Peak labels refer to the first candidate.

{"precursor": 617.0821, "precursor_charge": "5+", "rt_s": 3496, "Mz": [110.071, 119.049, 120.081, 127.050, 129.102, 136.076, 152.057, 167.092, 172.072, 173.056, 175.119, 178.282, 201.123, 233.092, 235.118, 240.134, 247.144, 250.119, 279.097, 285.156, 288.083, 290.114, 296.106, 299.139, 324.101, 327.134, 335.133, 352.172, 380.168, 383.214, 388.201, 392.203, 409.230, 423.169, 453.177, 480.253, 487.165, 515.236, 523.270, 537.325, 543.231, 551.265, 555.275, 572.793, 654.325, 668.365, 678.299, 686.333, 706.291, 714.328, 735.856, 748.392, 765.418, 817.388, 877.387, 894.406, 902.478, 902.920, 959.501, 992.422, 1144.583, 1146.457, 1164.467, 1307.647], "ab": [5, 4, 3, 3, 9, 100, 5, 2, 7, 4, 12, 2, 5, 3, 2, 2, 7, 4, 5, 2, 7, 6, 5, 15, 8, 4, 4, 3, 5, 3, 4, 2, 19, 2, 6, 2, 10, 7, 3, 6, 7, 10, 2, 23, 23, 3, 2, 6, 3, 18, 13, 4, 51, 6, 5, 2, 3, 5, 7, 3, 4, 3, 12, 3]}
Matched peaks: 175.119: y1 | 409.230: y3 | 537.325: y4 | 668.365: y5 | 765.418: y6 | 383.214: y6++ | 902.478: y7 | 959.501: y8 | 480.253: y8++ | 1144.583: y10 | 572.793: y10++ | 1307.647: y11 | 654.325: y11++ | 735.856: y12++ | 817.388: y13++ | 902.920: y15++ | 388.201: b3 | 551.265: b4 | 714.328: b5 | 877.387: b6 | 992.422: b7 | 1164.467: b9 | 392.203: y3-NH3 | 748.392: y6-NH3 | 894.406: y15-NH3++ | 1146.457: b9-H2O | 523.270: a4 | 686.333: a5 | 172.072: int. GN | 173.056: int. DG | 235.118: int. HP | 279.097: int. YD | 285.156: int. IGN | 288.083: int. DGD | 296.106: int. C(cam)Y-CO | 299.139: int. YY-CO | 324.101: int. C(cam)Y | 327.134: int. YY | 335.133: int. GNY | 380.168: int. GQGH | 423.169: int. VC(cam)Y | 487.165: int. C(cam)YY | 110.071: imm(H) | 136.076: imm(Y)
Candidates:
- KVC(cam)YYYDGDIGNYYYGQGHPMKPHR | 0.99
Theoretical neutral mass: 3080.3698 Da
Backbone bonds with an ion: 18 of 24
Source protein: Histone deacetylase 2 (Hdac2, P70288)
Position in protein: 11-35
Organism: Mus musculus
Measured neutral mass: 3080.374 Da
Order not shown by the fragments: K1-C3, G8-D9, G11-N12, G16-Q17, P23-H24

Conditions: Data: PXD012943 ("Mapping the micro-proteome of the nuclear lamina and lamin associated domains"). Source species: Mus musculus. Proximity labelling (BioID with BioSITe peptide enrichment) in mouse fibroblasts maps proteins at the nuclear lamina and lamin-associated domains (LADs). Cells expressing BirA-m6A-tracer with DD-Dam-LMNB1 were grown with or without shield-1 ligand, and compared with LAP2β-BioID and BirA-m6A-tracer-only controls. Protease for the digest: trypsin. The measurements used LTQ Orbitrap as the mass spectrometer and HCD for fragmentation.